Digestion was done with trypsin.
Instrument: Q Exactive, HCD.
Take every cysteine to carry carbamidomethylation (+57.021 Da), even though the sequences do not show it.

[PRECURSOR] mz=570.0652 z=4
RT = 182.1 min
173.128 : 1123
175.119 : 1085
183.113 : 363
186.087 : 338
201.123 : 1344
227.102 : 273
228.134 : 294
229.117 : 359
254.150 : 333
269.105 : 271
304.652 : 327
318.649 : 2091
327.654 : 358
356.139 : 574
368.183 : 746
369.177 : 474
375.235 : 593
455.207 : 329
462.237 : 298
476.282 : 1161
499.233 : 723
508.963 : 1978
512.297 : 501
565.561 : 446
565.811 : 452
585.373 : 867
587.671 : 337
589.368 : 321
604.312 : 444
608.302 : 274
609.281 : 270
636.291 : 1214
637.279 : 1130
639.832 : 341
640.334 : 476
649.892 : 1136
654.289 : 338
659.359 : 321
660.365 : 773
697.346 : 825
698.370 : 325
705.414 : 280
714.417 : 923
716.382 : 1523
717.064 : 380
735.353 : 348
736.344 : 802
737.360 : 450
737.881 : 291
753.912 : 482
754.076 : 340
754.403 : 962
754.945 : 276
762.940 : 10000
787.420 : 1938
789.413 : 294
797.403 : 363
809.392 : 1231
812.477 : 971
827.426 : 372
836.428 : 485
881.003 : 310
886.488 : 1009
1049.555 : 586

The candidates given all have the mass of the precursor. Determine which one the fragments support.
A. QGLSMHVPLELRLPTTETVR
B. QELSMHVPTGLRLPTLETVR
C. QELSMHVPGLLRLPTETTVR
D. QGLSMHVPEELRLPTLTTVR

D - QGLSMHVPEELRLPTLTTVR. Series b and y, matched ions: 12 for A, 3 for B, 5 for C and 16 for D.

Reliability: 0.99
Fragment matches: y1 (175.119); y3 (375.235); y4 (476.282); y5 (589.368); y10++ (585.373); y11++ (649.892); y12++ (714.417); y13++ (762.940); y13+++ (508.963); y14++ (812.477); y15++ (881.003); y15+++ (587.671); y17+++ (660.365); y19+++ (717.064); b2 (186.087); b6++ (327.654); y12-H2O++ (705.414); b4-NH3 (369.177); b5-H2O (499.233); b6-H2O (636.291); b6-NH3 (637.279); b6-H2O++ (318.649); b7-H2O (735.353); b7-NH3 (736.344); b7-H2O++ (368.183); b15-NH3++ (836.428); p-H2O++++ (565.561); p-NH3++++ (565.811); LS-CO internal (173.128); LS-H2O internal (183.113); LS internal (201.123); PE internal (227.102); MH internal (269.105); SMH internal (356.139); SMHV internal (455.207)